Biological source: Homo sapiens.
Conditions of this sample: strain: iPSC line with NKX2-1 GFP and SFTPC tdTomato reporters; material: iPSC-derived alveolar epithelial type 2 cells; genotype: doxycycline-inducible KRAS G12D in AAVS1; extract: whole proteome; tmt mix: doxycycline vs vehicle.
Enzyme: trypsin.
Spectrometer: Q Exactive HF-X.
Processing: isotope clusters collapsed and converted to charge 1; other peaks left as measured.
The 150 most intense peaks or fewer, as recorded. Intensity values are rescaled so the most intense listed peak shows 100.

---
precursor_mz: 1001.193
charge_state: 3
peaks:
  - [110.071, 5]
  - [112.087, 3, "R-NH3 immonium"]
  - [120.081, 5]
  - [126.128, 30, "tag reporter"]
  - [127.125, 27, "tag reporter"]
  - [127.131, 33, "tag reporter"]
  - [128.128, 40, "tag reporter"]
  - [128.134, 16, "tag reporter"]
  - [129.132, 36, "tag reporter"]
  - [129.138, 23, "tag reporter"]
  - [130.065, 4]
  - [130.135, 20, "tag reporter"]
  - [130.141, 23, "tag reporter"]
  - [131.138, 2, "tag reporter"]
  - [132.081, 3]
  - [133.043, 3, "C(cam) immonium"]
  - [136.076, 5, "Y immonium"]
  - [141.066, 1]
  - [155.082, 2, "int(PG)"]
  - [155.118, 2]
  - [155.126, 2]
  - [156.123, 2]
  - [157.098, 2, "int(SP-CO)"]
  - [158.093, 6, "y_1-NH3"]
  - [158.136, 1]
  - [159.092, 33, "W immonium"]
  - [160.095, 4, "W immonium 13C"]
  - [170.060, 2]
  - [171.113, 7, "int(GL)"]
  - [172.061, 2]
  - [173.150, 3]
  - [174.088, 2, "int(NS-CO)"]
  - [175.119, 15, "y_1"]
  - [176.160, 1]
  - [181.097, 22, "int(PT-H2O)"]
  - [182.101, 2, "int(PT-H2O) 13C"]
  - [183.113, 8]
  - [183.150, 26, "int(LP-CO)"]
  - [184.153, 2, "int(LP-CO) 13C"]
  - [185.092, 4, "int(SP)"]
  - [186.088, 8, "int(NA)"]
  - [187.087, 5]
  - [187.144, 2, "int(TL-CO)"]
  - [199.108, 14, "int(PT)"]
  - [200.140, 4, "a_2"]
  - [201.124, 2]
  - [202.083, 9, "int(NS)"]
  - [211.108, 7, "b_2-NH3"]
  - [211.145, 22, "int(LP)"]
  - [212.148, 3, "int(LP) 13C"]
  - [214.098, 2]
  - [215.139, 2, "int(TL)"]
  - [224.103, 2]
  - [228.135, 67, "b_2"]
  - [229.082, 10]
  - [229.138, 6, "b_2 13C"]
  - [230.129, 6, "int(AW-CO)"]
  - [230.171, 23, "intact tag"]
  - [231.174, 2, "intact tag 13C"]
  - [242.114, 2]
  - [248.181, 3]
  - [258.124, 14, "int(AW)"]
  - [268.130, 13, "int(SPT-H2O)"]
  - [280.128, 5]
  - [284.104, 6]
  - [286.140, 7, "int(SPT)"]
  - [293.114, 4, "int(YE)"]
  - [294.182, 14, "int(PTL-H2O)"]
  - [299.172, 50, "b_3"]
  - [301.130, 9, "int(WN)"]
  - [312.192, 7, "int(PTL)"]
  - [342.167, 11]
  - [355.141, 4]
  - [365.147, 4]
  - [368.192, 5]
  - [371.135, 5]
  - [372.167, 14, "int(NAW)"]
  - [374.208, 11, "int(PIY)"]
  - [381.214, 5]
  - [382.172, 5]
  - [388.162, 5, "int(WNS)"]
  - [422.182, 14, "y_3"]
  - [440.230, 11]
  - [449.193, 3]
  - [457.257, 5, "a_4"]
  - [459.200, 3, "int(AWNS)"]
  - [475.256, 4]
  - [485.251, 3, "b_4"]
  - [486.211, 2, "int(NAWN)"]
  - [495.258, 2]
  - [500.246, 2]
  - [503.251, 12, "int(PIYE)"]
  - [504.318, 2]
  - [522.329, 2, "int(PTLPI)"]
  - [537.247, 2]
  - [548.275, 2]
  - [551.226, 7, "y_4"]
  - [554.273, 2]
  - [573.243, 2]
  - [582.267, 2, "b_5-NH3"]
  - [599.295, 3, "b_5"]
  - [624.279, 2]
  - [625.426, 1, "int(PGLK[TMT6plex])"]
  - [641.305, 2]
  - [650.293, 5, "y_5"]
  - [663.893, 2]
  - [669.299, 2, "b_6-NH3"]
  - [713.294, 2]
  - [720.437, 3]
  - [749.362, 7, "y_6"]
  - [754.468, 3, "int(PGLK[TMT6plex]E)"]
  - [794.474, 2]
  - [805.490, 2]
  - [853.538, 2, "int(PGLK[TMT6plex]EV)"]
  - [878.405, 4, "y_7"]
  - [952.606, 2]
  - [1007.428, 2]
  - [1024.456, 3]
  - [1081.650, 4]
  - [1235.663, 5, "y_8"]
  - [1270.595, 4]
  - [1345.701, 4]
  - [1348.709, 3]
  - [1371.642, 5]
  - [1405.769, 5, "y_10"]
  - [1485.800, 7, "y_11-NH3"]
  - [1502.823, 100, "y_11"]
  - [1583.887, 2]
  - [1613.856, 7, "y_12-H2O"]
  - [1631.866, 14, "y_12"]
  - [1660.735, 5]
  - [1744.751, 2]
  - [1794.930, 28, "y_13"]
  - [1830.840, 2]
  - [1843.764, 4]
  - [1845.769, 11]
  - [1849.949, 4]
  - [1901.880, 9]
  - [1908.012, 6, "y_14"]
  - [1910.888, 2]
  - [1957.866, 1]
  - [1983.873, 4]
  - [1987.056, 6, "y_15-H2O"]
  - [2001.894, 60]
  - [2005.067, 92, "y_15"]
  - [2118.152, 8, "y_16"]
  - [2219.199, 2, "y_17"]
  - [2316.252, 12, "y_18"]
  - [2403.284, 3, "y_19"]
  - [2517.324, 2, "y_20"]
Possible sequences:
1. INAWNSPTLPIYEPGLK[TMT6plex]EVVESC[Carbamidomethyl]R (99%)
Mods: a TMT 6/10/11-plex tag on K17 and carbamidomethylation on C23
Theoretical neutral mass: 3000.5582 Da
Intensity explained: 79%
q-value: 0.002
From protein: UDP-glucose 6-dehydrogenase (UGDH, O60701)
Position in protein: 42-65
Residues the ladder does not order: I1-N2, G15-L16, S22-C23